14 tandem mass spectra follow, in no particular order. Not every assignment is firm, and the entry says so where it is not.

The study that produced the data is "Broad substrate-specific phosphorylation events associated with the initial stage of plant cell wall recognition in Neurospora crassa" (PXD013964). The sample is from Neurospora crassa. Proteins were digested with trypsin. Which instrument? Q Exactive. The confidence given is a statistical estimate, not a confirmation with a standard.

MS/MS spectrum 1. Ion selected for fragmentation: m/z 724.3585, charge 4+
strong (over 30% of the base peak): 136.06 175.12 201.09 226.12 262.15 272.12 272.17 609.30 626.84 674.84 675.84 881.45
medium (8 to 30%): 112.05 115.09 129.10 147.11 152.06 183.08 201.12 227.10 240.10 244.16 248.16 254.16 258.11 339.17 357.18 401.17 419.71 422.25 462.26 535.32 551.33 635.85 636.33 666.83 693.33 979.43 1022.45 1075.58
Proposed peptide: RPS(+79.97)VPEQAPTPEPQPQPEVQSPPPPK
Estimated probability: 0.80
Alternative assignments: RPSVPEQAPT(+79.97)PEPQPQPEVQSPPPPK (prob. 0.10)
Neutral mass: 2893.405 Da
Fragment ions (best match):
* 129.10 = y1-H2O
* 147.11 = y1
* 244.16 = y2
* 254.16 = b2
* 422.25 = b4-H3PO4
* 535.32 = y5
* 636.33 = b12-H3PO4 2+
* 1075.58 = y10

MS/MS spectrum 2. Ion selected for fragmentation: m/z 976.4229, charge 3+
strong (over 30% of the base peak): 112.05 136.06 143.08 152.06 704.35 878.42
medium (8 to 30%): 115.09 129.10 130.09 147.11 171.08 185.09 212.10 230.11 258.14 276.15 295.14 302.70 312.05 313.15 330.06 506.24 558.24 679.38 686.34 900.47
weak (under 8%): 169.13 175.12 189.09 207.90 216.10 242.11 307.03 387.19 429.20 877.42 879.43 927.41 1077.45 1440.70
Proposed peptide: AASTNGSDSSATLKASTES(+79.97)T(+79.97)PVPTTEEK
Estimated probability: 0.15
Alternative assignments: AASTNGS(+79.97)DSSATLKASTEST(+79.97)PVPTTEEK (prob. 0.10); AASTNGSDSSATLKAS(+79.97)TEST(+79.97)PVPTTEEK (prob. 0.05); AASTNGSDSSATLKAST(+79.97)EST(+79.97)PVPTTEEK (prob. 0.05)
Neutral mass: 2926.247 Da
Fragment ions (best match):
* 115.09 = a2
* 129.10 = y1-H2O
* 130.09 = y1-NH3
* 143.08 = b2
* 147.11 = y1
* 171.08 = int. ST-H2O
* 189.09 = int. ST
* 212.10 = b3-H2O
* 216.10 = int. TN
* 230.11 = b3
* 258.14 = y2-H2O
* 276.15 = y2
* 295.14 = y5-H2O 2+
* 313.15 = b4-H2O
* 387.19 = y3-H2O
* 429.20 = int. PTTE
* 506.24 = y4
* 558.24 = int. PTTEE
* 686.34 = y6-H2O
* 704.35 = y6
* 900.47 = y8

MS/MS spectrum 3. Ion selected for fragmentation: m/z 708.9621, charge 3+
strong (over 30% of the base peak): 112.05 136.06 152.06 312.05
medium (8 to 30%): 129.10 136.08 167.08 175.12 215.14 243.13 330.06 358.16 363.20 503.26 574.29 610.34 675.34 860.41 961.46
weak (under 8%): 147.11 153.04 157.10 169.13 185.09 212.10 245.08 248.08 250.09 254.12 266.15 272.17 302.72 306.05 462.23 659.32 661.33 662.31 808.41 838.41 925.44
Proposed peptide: SSSS(+79.97)PSSPSSASASYTAGEAAR
Estimated probability: 0.25
Alternative assignments: SSSSPSS(+79.97)PSSASASYTAGEAAR (prob. 0.20); SSSSPSSPSSAS(+79.97)ASYTAGEAAR (prob. 0.10); S(+79.97)SSSPSSPSSASASYTAGEAAR (prob. 0.10)
Neutral mass: 2123.864 Da
Fragment ions (best match):
* 136.08 = immonium Y
* 175.12 = y1
* 503.26 = y5
* 574.29 = y6
* 675.34 = y7
* 838.41 = y8
* 925.44 = y9

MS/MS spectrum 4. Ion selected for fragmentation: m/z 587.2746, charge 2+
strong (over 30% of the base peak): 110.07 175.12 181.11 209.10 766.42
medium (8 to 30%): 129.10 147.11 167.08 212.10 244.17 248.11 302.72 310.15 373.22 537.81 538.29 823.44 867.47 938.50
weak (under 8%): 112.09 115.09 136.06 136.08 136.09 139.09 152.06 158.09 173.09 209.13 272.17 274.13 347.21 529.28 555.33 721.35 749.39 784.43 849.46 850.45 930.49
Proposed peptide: HATPNLS(+79.97)PTR
Estimated probability: 0.98
Share of listed intensity explained: 71%
Neutral mass: 1172.535 Da
Residues the ladder does not order: H1-A2, P4-S7, P8-T9
Fragment ions:
* 110.07 = immonium H
* 112.09 = immonium R-NH3
* 158.09 = y1-NH3
* 173.09 = int. AT
* 175.12 = y1
* 181.11 = a2
* 209.10 = b2
* 212.10 = int. PN
* 310.15 = b3
* 373.22 = y3
* 538.29 = precursor-H3PO4 2+
* 555.33 = y5-H3PO4
* 766.42 = y7-H3PO4
* 867.47 = y8-H3PO4
* 938.50 = y9-H3PO4

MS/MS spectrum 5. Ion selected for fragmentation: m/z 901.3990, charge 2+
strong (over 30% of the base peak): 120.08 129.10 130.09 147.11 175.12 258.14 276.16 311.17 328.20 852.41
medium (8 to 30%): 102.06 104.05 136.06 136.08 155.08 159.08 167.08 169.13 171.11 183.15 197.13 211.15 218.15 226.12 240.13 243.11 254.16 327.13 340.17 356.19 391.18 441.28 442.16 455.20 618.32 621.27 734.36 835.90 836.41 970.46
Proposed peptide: RNS(+79.97)DTSVLDLTEDEK
Estimated probability: 0.95
Share of listed intensity explained: 43%
Neutral mass: 1800.783 Da
Residues the ladder does not order: R1-D9, T11-E12
Fragment ions:
* 102.06 = immonium E
* 129.10 = y1-H2O
* 130.09 = y1-NH3
* 147.11 = y1
* 258.14 = y2-H2O
* 276.16 = y2
* 340.17 = b3-H3PO4
* 391.18 = y3
* 455.20 = b4-H3PO4
* 621.27 = y5
* 734.36 = y6
* 852.41 = precursor-H3PO4 2+
* 970.46 = b9-H3PO4

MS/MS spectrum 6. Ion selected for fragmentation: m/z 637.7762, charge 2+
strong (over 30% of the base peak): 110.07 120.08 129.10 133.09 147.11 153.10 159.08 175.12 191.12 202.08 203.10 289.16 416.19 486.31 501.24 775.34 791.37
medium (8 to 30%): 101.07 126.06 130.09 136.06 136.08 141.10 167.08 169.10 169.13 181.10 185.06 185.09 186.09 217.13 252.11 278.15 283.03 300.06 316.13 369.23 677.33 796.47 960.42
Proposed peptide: (-17.03)-QDISIHNIANS(+79.97)
Estimated probability: 0.90
Share of listed intensity explained: 17%
Neutral mass: 1273.538 Da
Residues the ladder does not order: Q1-H6, I8-A9, N10-S11
Fragment ions:
* 101.07 = immonium Q
* 110.07 = immonium H
* 202.08 = y2-H3PO4
* 283.03 = y2-NH3
* 300.06 = y2
* 677.33 = b6
* 791.37 = b7

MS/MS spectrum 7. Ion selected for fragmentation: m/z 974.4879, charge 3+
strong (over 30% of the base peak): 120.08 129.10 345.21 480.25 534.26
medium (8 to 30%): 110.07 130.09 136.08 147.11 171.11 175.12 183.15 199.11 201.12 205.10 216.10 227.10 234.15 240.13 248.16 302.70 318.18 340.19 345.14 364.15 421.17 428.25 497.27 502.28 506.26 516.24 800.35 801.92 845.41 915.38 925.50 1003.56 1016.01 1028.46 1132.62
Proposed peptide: LGFTDIKPTTNRDDDLPPIAQST(+79.97)PTK
Estimated probability: 0.80
Alternative assignments: LGFTDIKPTTNRDDDLPPIAQS(+79.97)TPTK (prob. 0.10)
Neutral mass: 2920.442 Da
Fragment ions (best match):
* 120.08 = immonium F
* 129.10 = y1-H2O
* 130.09 = y1-NH3
* 147.11 = y1
* 171.11 = b2
* 248.16 = y2
* 318.18 = b3
* 345.21 = y3
* 364.15 = int. FTD
* 421.17 = int. GFTD
* 428.25 = y4-H3PO4
* 497.27 = int. PIAQS
* 506.26 = a5
* 516.24 = b5-H2O
* 534.26 = b5
* 845.41 = b15 2+

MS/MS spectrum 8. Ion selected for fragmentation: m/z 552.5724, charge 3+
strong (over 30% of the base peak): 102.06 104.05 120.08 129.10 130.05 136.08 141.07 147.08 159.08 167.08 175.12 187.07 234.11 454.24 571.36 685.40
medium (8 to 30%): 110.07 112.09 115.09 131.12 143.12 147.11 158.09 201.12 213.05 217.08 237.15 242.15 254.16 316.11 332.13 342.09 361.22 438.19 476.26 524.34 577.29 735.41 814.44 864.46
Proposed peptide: RSSTFSDY(+79.97)SLDAAR
Estimated probability: 0.40
Alternative assignments: RSSTFS(+79.97)DYSLDAAR (prob. 0.10); QPSIDDSDSDTYGGAK (prob. 0.10)
Neutral mass: 1654.695 Da
Fragment ions (best match):
* 112.09 = immonium R-NH3
* 120.08 = immonium F
* 136.08 = immonium Y
* 158.09 = y1-NH3
* 175.12 = y1
* 438.19 = y7 2+

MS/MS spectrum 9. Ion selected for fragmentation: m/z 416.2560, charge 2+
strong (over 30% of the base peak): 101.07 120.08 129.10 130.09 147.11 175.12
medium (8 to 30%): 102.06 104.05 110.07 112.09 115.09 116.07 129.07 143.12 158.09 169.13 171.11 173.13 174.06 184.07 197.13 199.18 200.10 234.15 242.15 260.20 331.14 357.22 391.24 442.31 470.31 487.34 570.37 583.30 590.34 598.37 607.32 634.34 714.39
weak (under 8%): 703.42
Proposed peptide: RVTIQSK
Estimated probability: 0.98
Share of listed intensity explained: 41%
Neutral mass: 830.497 Da
Residues the ladder does not order: R1-T3
Fragment ions:
* 101.07 = immonium Q
* 112.09 = immonium R-NH3
* 129.10 = y1-H2O
* 130.09 = y1-NH3
* 147.11 = y1
* 234.15 = y2
* 357.22 = b3
* 442.31 = a4
* 470.31 = b4
* 570.37 = a5
* 598.37 = b5

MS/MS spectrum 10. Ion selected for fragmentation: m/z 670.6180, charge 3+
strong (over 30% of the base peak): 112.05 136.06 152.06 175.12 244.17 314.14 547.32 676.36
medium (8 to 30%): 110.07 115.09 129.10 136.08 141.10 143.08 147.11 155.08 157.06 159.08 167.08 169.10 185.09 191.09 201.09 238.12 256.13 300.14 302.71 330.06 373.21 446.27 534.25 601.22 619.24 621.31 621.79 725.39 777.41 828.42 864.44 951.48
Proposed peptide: SMTDTT(+79.97)PASSSSTETSALR
Estimated probability: 0.35
Alternative assignments: S(+79.97)MTDTTPASSSSTETSALR (prob. 0.20); SMTDT(+79.97)TPASSSSTETSALR (prob. 0.10); SMTDTTPAS(+79.97)SSSTETSALR (prob. 0.10)
Neutral mass: 2008.832 Da
Fragment ions (best match):
* 175.12 = y1
* 191.09 = a2
* 238.12 = int. PAS-H2O
* 256.13 = int. PAS
* 373.21 = int. TSAL
* 446.27 = y4
* 547.32 = y5
* 619.24 = b6-H3PO4
* 676.36 = y6
* 777.41 = y7
* 864.44 = y8
* 951.48 = y9

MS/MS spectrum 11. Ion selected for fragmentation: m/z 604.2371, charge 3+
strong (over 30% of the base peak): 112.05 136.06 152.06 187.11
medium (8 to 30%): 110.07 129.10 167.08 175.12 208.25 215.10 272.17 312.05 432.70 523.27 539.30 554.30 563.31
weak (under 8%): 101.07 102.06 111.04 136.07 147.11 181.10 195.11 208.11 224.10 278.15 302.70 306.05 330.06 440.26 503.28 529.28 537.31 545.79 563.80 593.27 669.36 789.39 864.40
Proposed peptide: RASQS(+79.97)PGNPY(+79.97)SPSM(+15.99)R
Estimated probability: 0.25
Alternative assignments: RAS(+79.97)QS(+79.97)PGNPYSPSM(+15.99)R (prob. 0.15); RASQS(+79.97)PGNPYS(+79.97)PSM(+15.99)R (prob. 0.10)
Neutral mass: 1809.689 Da
Fragment ions (best match):
* 101.07 = immonium Q
* 136.07 = immonium Y
* 175.12 = y1
* 529.28 = y5-CH4SO
* 593.27 = y5

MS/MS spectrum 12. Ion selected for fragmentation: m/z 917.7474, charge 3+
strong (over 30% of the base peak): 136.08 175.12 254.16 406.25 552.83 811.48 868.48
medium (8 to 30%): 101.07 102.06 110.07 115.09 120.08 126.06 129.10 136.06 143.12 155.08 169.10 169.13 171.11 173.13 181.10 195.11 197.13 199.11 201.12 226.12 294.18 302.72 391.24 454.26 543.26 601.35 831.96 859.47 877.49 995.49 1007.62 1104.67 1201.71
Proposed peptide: GS(+79.97)IMTAPC(+57.02)TPSGET(+79.97)PPPVPPVPVFR
Estimated probability: 0.20
Alternative assignments: GSIMTAPC(+57.02)T(+79.97)PSGET(+79.97)PPPVPPVPVFR (prob. 0.20); GSIMT(+79.97)APC(+57.02)TPSGET(+79.97)PPPVPPVPVFR (prob. 0.15); GS(+79.97)IMTAPC(+57.02)T(+79.97)PSGETPPPVPPVPVFR (prob. 0.10)
Neutral mass: 2750.220 Da
Fragment ions (best match):
* 102.06 = immonium E
* 120.08 = immonium F
* 175.12 = y1
* 294.18 = int. PPV
* 406.25 = y7 2+
* 543.26 = b6-H3PO4
* 552.83 = y10 2+
* 811.48 = y7
* 1007.62 = y9
* 1104.67 = y10
* 1201.71 = y11

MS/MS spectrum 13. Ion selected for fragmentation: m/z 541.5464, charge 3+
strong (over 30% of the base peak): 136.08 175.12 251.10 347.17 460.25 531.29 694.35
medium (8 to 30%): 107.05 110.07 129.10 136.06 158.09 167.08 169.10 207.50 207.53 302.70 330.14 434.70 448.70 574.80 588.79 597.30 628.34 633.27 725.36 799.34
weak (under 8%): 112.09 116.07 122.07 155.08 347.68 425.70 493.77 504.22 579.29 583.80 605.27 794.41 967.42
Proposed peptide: DYS(+79.97)REPS(+79.97)PALGDR
Estimated probability: 0.95
Share of listed intensity explained: 59%
Neutral mass: 1621.617 Da
Residues the ladder does not order: D1-S7, G11-D12
Fragment ions:
* 112.09 = immonium R-NH3
* 136.08 = immonium Y
* 158.09 = y1-NH3
* 169.10 = int. PA
* 175.12 = y1
* 251.10 = a2
* 330.14 = y3-NH3
* 347.17 = y3
* 460.25 = y4
* 504.22 = b4-H3PO4
* 531.29 = y5
* 628.34 = y6
* 633.27 = b5-H3PO4
* 794.41 = y8-H3PO4

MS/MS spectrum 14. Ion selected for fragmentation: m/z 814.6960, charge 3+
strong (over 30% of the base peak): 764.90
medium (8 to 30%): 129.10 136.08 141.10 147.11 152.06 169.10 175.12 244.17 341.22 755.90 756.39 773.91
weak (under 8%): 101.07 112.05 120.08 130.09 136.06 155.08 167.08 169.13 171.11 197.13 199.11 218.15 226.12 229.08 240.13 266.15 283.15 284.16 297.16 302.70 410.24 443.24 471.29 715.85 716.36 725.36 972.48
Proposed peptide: GLSGLSQSNDASVSS(+79.97)PAAERDDAK
Estimated probability: 0.30
Alternative assignments: GLS(+79.97)GLSQSNDASVSSPAAERDDAK (prob. 0.10); GLSGLSQSNDASVS(+79.97)SPAAERDDAK (prob. 0.05)
Neutral mass: 2441.066 Da
Fragment ions (best match):
* 101.07 = immonium Q
* 129.10 = y1-H2O
* 130.09 = y1-NH3
* 147.11 = y1
* 171.11 = b2
* 218.15 = y2
* 240.13 = b3-H2O
* 297.16 = b4-H2O
* 410.24 = b5-H2O
* 972.48 = y9